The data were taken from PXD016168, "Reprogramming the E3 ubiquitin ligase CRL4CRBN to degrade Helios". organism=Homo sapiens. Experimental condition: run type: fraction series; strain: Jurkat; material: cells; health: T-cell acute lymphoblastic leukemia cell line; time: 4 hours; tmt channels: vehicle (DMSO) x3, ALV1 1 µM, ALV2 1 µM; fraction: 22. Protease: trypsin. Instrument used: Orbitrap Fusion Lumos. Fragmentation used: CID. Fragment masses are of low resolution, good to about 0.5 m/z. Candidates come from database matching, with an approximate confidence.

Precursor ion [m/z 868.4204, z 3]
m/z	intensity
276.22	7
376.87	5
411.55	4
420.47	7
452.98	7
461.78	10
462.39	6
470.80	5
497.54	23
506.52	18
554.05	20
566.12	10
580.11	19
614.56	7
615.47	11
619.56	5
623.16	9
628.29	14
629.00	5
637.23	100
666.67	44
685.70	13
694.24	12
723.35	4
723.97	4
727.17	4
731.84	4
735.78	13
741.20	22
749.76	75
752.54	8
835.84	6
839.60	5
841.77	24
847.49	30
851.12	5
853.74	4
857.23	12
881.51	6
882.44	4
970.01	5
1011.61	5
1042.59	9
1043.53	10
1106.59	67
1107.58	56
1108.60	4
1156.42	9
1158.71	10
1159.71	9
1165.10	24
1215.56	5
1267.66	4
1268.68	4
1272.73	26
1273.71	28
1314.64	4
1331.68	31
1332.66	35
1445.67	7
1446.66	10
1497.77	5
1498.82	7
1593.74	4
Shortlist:
- [TMT6plex]-ASLNHSTAFNPQPQSQM[Oxidation]QDTR, almost certain, 99%
Modified residues: a TMT 6/10/11-plex tag on the N-terminus and oxidation on M17 | Molecular formula: C105[13C]4H172N33[15N]O38S | Theoretical neutral mass: 2602.2397 Da | Mass error: -0.1 ppm | Explained intensity: 61% | Taxon: Homo sapiens | Measured neutral mass: 2602.239 Da | Stretches of unproven order: A1-N4, P13-Q14, S15-D19, T20-R21
Assigned peaks: {"637.23": "b10++", "749.76": "b12++", "1106.59": "y9", "1107.58": "y9 M+1", "666.67": "y11++", "1331.68": "y11", "1272.73": "b10", "497.54": "b8-H2O++", "554.05": "y9++", "580.11": "b9++", "506.52": "b8++", "685.70": "b11++", "615.47": "b4", "1158.71": "b9", "1159.71": "b9 M+1", "752.54": "b5", "276.22": "y2", "420.47": "b6++", "1445.67": "y12", "881.51": "y7", "470.80": "b7++", "376.87": "b5++", "839.60": "b6", "1011.61": "b8", "1497.77": "b12", "723.35": "y12++", "882.44": "y7 M+1", "1314.64": "y11-NH3"}